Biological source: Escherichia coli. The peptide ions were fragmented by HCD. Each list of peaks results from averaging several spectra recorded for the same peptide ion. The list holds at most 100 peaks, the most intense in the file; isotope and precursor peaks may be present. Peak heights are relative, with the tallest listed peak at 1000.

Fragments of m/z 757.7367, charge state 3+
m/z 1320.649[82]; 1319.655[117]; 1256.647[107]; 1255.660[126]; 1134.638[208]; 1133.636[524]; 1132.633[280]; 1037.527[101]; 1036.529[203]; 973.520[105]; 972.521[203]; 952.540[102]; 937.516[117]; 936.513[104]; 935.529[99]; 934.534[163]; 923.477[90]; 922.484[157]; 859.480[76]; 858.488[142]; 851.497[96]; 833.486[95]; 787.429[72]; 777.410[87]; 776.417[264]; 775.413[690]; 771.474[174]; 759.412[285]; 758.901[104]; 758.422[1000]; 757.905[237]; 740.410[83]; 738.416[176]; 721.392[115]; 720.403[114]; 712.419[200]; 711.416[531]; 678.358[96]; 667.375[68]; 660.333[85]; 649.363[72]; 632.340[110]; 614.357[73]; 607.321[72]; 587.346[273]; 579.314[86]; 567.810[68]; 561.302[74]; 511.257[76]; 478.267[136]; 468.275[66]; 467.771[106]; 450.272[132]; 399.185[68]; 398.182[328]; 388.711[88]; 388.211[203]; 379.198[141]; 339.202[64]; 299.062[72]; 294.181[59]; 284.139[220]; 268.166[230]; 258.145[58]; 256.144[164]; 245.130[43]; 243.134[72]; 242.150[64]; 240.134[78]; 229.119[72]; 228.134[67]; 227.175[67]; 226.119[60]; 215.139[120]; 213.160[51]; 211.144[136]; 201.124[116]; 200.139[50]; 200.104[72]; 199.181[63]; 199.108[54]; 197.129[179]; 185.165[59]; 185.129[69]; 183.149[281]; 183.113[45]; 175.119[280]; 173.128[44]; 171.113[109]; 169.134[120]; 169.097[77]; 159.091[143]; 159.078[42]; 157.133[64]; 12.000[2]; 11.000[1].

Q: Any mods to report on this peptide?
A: Yes. The peptide carries the following: oxidation on M18.

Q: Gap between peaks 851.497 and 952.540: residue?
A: Here the gap is 101.043, a match for threonine (T) with its residue mass of 101.048.

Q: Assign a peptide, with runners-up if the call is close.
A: QPIGVTAAITPWNFPAAM[+15.9949]ITR
Confidence in the match: 0.99

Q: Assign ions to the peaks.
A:
775.413,y7
711.416,y7-CH4SO
398.182,int(PWN)
175.119,y1
776.417,y7+i
268.166,int(PIG)
972.521,y9-CH4SO
1036.529,y9
388.211,y7²⁺
712.419,y7-CH4SO+i
738.416,b8
934.534,b10-H2O
922.484,y8
159.091,imm. W
858.488,y8-CH4SO
379.198,b4-NH3
478.267,b5-NH3
1255.660,y11-CH4SO
1319.655,y11
721.392,b8-NH3
720.403,b8-H2O
1256.647,y11-CH4SO+i
973.520,y9-CH4SO+i
952.540,b10
1037.527,y9+i
935.529,b10-H2O+i
678.358,y6
851.497,b9
833.486,b9-H2O
923.477,y8+i
388.711,y7²⁺+i
777.410,y7+2i
579.314,b6-NH3
660.333,y11²⁺
1320.649,y11+i
240.134,int(PAA)
859.480,y8-CH4SO+i
614.357,y6-CH4SO
649.363,b7-H2O
607.321,y5
399.185,int(PWN)+i
667.375,b7
468.275,int(PIGVT)
339.202,b3
226.119,b2
258.145,int(GVT)